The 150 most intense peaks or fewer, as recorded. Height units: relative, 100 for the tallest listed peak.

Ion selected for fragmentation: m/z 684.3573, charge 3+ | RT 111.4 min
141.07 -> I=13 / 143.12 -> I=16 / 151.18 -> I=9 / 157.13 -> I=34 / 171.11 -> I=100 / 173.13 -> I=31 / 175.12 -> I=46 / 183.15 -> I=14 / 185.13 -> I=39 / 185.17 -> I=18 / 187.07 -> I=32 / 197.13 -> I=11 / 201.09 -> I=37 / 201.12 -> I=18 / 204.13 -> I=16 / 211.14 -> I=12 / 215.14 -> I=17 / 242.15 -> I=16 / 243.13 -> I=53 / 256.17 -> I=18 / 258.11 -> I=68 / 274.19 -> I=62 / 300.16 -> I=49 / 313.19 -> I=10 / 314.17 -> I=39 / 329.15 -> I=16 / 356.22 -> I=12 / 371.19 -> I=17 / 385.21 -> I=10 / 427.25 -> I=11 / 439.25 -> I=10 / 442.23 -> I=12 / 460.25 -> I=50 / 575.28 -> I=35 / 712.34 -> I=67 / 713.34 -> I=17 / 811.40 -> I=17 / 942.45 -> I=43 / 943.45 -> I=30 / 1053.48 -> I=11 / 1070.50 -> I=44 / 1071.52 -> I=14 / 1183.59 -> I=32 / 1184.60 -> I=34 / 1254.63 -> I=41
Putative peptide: LGEAALELALQMVHDGEVR
How sure: 99%
Calculated mass: 2050.0517 Da
Bonds covered: 14 of 18
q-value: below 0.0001
Precursor neutral mass: 2050.050 Da
Residues the ladder does not order: L1-G2, L6-L8, G16-E17
Identified fragments: 175.12 y1; 274.19 y2; 460.25 y4; 575.28 y5; 712.34 y6; 811.40 y7; 942.45 y8; 1070.50 y9; 1183.59 y10; 1254.63 y11; 171.11 b2; 300.16 b3; 371.19 b4; 442.23 b5; 1053.48 y9-NH3; 143.12 a2; 157.13 internal AL-CO; 185.13 internal AL; 187.07 internal GE; 201.09 internal EA; 215.14 internal LE-CO; 242.15 internal LQ; 243.13 internal LE; 256.17 internal AAL; 258.11 internal GEA; 313.19 internal ALQ; 314.17 internal ALE; 329.15 internal GEAA; 356.22 internal LEL; 385.21 internal EAAL; 427.25 internal ALEL; 713.34 y6 isotope; 943.45 y8 isotope

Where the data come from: The analysed material came from Microbacterium sp. The sample: strain: HG3. Proteins were proteolysed with trypsin. Instrument for these spectra: Q Exactive HF.